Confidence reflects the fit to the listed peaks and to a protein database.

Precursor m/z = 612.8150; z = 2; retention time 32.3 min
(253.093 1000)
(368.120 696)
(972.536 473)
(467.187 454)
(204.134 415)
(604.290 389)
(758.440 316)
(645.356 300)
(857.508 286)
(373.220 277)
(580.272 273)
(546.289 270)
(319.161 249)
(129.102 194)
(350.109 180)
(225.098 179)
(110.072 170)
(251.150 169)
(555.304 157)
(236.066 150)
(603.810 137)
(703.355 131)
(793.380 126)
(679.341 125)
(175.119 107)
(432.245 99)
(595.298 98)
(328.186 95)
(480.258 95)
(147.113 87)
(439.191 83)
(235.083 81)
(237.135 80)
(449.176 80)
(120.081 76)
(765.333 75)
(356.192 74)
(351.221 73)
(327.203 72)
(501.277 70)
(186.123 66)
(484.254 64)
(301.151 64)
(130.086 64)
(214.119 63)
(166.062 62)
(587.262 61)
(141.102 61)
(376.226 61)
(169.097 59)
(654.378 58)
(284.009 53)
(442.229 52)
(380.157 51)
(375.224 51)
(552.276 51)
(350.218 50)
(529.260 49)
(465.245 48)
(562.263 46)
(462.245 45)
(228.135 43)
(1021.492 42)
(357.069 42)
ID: DHDVIVNIN[Deamidated]GK (confidence 99%)
PTMs: deamidation on N9; Formula: C52H85N15O19; Precursor error: +0.7 ppm; Cleavages seen: 10 of 10; Protein: Serine protease HTRA4 (HTRA4, P83105); Species: Homo sapiens
Annotated peaks:
y1 147.113
y2 204.134
y3 319.161
y4 432.245
y5 546.289
y6 645.356
y7 758.440
y8 857.508
y9 972.536
y10++ 555.304
b2 253.093
b3 368.120
b4 467.187
b5 580.272
b6 679.341
b7 793.380
b9 1021.492
y1-H2O 129.102
y1-NH3 130.086
y2-H2O 186.123
y3-H2O 301.151
y5-NH3 529.260
b2-H2O 235.083
b3-H2O 350.109
b4-H2O 449.176
b5-H2O 562.263
a2 225.098
a4 439.191
a5 552.276
parent-H2O++ 603.810
int. VN 214.119
int. NI 228.135
int. IVN 327.203
int. DVI 328.186
int. VNIN[Deamidated] 442.229
int. HDVI 465.245
immonium H 110.072

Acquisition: The sample originates from Homo sapiens. The protease used was trypsin. Fragmentation by HCD.